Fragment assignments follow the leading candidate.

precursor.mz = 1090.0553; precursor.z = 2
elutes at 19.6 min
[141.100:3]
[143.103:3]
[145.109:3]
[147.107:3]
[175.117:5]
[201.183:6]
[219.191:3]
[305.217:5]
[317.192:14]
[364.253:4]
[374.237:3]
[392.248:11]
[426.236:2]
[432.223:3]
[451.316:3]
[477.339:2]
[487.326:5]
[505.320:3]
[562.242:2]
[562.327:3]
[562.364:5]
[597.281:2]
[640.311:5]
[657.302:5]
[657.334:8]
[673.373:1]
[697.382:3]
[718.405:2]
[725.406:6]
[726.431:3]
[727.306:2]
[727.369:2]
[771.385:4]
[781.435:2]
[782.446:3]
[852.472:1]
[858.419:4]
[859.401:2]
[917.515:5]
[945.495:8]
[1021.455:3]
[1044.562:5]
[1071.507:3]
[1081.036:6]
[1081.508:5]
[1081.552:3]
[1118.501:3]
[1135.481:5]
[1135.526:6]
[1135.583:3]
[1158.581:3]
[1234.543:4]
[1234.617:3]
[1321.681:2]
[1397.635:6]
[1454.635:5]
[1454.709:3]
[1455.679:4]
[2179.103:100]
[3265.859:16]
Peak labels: 175.117: y1 +R, 317.192: y3 +AA, 432.223: y4 +D, 657.334: y6 +PQ, 771.385: y7 +N, 858.419: y8 +S, 1021.455: y9 +Y, 1135.526: y10 +N, 1397.635: y12 +YV, 392.248: b1 +(+304.21)-S, 505.320: b2 +L, 725.406: b4 +GY, 782.446: b5 +G, 945.495: b6 +Y, 1044.562: b7 +V, 1321.681: b9 +NY, 640.311: y6-17, 1118.501: y10-17, 487.326: b2-18, 364.253: a1, 477.339: a2, 1081.036: precursor-18^2, 1081.508: precursor-17^2
Putative IDs:
- (+304.21)-SLGYGYVNYSNPQDAAR, 99%
Explained intensity: 35%; Bonds covered: 13 of 16; Stretches of unproven order: G3-Y4, P12-Q13

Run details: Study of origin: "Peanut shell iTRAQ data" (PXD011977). The sample is from Arachis hypogaea. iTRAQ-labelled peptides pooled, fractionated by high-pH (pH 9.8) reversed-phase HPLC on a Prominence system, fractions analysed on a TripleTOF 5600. Sample details: run type: fraction series; material: shell; extract: high-pH reversed-phase peptide fraction; itraq channels: mixed treatment conditions. Peptides were produced with trypsin as the protease. The instrument was TripleTOF 5600.